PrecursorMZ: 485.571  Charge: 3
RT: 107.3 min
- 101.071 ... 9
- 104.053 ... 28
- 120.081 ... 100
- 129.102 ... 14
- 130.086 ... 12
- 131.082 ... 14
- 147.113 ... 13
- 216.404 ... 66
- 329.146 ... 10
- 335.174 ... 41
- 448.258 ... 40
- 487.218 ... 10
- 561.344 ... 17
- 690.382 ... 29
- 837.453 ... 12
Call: SAQEAMFELLGMK, probability 0.99
Modified residues: none | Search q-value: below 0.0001 | Taxon: Streptococcus mutans | Neutral mass: 1453.691 Da
Fragment annotation: imm(F) 120.081; y3 335.174; y4 448.258; y6 690.382; imm(M) 104.053; y5 561.344; a2 131.082; y1-H2O 129.102; y1 147.113; y7 837.453; y1-NH3 130.086; b5 487.218; internal AQE 329.146; imm(Q) 101.071

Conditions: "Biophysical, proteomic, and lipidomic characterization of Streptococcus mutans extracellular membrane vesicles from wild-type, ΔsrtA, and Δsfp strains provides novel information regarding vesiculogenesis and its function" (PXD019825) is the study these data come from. Sample source (organism): Streptococcus mutans serotype C. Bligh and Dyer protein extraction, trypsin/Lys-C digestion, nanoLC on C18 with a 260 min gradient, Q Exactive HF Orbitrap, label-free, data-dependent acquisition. Experimental condition: material: cytoplasmic membrane; medium: Terleckyj defined medium; genotype: sfp deletion. Digestion was done with trypsin. Instrument | Q Exactive HF.